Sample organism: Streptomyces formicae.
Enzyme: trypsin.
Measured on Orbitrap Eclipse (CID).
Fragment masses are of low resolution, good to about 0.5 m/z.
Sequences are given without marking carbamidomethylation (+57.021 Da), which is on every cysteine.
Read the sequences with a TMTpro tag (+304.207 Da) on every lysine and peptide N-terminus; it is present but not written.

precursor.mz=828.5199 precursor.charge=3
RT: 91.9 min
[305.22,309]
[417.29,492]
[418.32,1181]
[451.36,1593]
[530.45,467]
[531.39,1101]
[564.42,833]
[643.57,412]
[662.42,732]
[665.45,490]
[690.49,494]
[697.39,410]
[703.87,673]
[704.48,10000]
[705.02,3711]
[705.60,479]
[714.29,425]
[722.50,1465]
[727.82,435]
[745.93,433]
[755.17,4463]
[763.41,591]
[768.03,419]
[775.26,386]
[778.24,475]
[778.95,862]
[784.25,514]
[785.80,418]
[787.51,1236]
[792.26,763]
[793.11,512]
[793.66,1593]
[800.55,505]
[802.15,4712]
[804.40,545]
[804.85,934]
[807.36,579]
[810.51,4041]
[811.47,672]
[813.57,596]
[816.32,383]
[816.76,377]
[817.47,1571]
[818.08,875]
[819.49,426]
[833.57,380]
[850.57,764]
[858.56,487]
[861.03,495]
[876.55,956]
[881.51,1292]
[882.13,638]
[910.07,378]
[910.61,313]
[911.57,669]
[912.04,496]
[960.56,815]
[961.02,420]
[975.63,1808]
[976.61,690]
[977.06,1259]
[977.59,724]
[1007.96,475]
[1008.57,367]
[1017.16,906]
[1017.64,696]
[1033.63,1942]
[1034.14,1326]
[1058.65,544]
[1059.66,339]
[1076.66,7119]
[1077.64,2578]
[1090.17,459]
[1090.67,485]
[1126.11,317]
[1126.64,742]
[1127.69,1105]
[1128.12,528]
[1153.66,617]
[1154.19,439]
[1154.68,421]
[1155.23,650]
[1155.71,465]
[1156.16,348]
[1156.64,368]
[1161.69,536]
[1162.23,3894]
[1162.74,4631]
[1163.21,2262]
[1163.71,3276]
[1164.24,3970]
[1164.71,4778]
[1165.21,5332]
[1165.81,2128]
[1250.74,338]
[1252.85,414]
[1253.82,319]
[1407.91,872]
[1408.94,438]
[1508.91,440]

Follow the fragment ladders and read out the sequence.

The 3+ precursor at m/z 828.5199 corresponds to a neutral mass of 2482.538 Da.

y series from the C-terminal end, starting value H2O + H+ (19.018):
y1 451.36: +432.34 = K(+304.21)
y2 564.42: +113.06 = L/I
y3 665.45: +101.03 = T
y4 722.50: +57.05 = G
y5 850.57: +128.07 = Q
y7 1076.66: +226.09 = maybe E + P, or L/I + L/I; order not shown
y8 1508.91: +432.25 = K(+304.21)
What remains between the final y ion and the whole peptide (MH+)? 974.64 = unidentified residues

The b series goes from the N-terminus, and its starting value is a proton (1.007):
b1 418.32: +417.31 = L/I with the terminal +304.21
b2 531.39: +113.07 = L/I
b3 662.42: +131.03 = M
b4 763.41: +100.99 = T
b5 876.55: +113.14 = L/I
b6 975.63: +99.08 = V
b7 1407.91: +432.28 = K(+304.21)

So far the sequence reads LLMTLVK[226.09 Da]QGTLK, with masses in place of the unread parts. Mass does not tell L from I, so L stands for either.

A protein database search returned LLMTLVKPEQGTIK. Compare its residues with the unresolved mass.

The gap of 226.09 is PE, calculated 226.095.
Total: 2482.538 Da calculated, 2482.538 Da from the precursor.

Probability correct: 0.99
Fragment annotation: 451.36 = y1 +K, 564.42 = y2 +I, 665.45 = y3 +T, 722.50 = y4 +G, 850.57 = y5 +Q, 1076.66 = y7 +PE, 1508.91 = y8 +K, 755.17 = y8^2, 804.85 = y9^2 +V, 861.03 = y10^2 +L, 911.57 = y11^2 +T, 977.06 = y12^2 +M, 1033.63 = y13^2 +L, 418.32 = b1 +L, 531.39 = b2 +L, 662.42 = b3 +M, 763.41 = b4 +T, 876.55 = b5 +L, 975.63 = b6 +V, 1407.91 = b7 +K, 704.48 = b7^2, 817.47 = b9^2 +PE, 881.51 = b10^2 +Q, 910.07 = b11^2 +G, 960.56 = b12^2 +T, 1017.16 = b13^2 +I, 833.57 = y5-NH3, 858.56 = b5-H2O, 976.61 = b6 M+1, 1077.64 = y7 M+1, 1408.94 = b7 M+1